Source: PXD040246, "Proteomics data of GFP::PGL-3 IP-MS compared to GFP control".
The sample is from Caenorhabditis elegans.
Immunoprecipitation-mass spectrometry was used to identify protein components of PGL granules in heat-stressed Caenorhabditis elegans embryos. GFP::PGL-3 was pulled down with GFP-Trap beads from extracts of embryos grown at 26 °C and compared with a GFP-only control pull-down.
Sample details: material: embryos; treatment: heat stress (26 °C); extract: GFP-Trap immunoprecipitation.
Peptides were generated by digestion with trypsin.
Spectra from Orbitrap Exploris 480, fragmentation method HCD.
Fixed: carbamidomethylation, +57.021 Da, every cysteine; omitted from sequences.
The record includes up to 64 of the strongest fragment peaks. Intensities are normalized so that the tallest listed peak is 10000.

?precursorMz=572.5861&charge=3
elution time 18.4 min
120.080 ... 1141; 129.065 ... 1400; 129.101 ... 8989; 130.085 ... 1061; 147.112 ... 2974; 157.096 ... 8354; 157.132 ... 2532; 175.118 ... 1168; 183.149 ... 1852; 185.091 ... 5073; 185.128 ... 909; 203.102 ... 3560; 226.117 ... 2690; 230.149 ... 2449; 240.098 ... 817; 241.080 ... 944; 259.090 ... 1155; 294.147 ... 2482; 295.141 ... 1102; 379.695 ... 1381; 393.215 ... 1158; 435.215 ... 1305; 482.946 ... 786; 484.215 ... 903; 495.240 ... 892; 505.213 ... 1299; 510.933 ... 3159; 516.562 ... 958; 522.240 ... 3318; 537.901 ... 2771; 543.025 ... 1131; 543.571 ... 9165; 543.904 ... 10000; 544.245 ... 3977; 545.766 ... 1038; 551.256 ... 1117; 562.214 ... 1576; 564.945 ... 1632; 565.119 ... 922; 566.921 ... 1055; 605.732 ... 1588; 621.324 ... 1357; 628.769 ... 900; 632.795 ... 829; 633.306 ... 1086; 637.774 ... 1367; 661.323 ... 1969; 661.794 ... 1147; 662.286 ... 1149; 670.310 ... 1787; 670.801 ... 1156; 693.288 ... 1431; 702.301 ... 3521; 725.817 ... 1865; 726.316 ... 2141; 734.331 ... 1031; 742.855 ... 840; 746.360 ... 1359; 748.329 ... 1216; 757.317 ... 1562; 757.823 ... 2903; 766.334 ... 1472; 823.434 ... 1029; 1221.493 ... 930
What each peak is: 147.112: y1, 294.147: y2, 393.215: y3, 621.324: y5, 379.695: y6++, 637.774: y10++, 702.301: y11++, 766.334: y12++, 543.571: y13+++, 185.091: b2, 605.732: b10++, 129.101: y1-H2O, 130.085: y1-NH3, 230.149: y2-CH4SO, 435.215: y7-H2O++, 628.769: y10-H2O++, 693.288: y11-H2O++, 734.331: y12-CH4SO++, 757.317: y12-H2O++, 757.823: y12-NH3++, 295.141: b3-H2O, 157.096: a2, 543.904: y13+++ isotope
Peptide: SPQEEEEEHDLVM[Oxidation]K
Reliability: 99%
Not ruled out: none in contention
PTMs: oxidation on M13 | Error: +0.5 ppm | Matched intensity: 53% | Backbone bonds with an ion: 10 of 13 | Protein: Zinc finger protein ztf-6 (ztf-6, G5EC77) | Location: 189-202 | Species: Caenorhabditis elegans